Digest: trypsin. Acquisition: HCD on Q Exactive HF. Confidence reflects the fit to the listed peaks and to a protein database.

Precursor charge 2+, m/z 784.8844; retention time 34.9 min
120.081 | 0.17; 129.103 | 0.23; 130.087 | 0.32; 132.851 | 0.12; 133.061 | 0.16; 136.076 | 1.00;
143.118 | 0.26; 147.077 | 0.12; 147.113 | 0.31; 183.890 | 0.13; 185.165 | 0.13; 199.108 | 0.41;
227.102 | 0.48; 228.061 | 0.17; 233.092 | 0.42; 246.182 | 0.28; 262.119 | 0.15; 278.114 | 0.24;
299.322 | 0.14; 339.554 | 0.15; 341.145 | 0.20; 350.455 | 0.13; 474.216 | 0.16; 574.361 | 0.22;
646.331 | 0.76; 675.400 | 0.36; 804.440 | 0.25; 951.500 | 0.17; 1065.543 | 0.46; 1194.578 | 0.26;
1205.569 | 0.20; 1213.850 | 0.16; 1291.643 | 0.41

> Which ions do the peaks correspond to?
ion	m/z
y1 +K	147.113
y2 +V	246.182
y6	574.361
y7 +T	675.400
y8 +E	804.440
y9 +F	951.500
y10 +N	1065.543
y11 +E	1194.578
y12 +P	1291.643
y12^2	646.331
b2 +YN	278.114
y1-H2O	129.103
y1-NH3	130.087
internal-PE-CO	199.108
internal-PE	227.102
internal-NF	262.119
internal-NPE	341.145
imm. F	120.081
imm. Y	136.076

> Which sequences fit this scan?
YNPENFETGTGIVK (99%)

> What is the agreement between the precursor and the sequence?
The theoretical m/z is 784.8832, which gives an error of +1.5 ppm.